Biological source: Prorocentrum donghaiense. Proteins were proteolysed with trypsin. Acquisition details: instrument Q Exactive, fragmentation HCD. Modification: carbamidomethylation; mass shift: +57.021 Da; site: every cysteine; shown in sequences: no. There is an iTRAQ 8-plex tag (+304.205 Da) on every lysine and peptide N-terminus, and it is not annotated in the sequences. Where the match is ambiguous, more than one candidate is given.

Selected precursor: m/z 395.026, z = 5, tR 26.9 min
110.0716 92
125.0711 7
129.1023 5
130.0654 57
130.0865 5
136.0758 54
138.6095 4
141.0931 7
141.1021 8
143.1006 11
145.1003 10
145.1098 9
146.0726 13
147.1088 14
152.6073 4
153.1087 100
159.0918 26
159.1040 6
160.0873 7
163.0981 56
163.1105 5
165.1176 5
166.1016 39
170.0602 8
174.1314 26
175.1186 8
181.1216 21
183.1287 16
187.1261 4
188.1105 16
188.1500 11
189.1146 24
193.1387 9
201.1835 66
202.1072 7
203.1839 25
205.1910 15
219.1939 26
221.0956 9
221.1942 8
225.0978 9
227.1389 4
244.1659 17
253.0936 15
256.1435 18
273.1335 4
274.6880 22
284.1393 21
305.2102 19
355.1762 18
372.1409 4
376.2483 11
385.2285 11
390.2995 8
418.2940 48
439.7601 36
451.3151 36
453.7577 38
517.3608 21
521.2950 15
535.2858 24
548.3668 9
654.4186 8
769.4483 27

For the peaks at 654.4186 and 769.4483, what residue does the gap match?
That is a gap of 115.0297, so it matches aspartate (D) (residue mass 115.0269).

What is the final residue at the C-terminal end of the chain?
That is lysine (K).

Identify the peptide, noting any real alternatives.
IVHDHYPWAPK, near certain

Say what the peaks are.
H immonium at 110.0716 | Y immonium at 136.0758 | W immonium at 159.0918 | y2²⁺ at 274.6880 | whole tag at 305.2102 | PWA internal at 355.1762 | b4²⁺ at 385.2285 | a1 at 390.2995 | b1 at 418.2940 | y1 at 451.3151 | b5²⁺ at 453.7577 | b2 at 517.3608 | b6²⁺ at 535.2858 | y2 at 548.3668 | b3 at 654.4186 | b4 at 769.4483

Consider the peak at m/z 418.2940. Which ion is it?
The signal at m/z 418.2940 corresponds to b1, namely the first residue (I), charge 1+.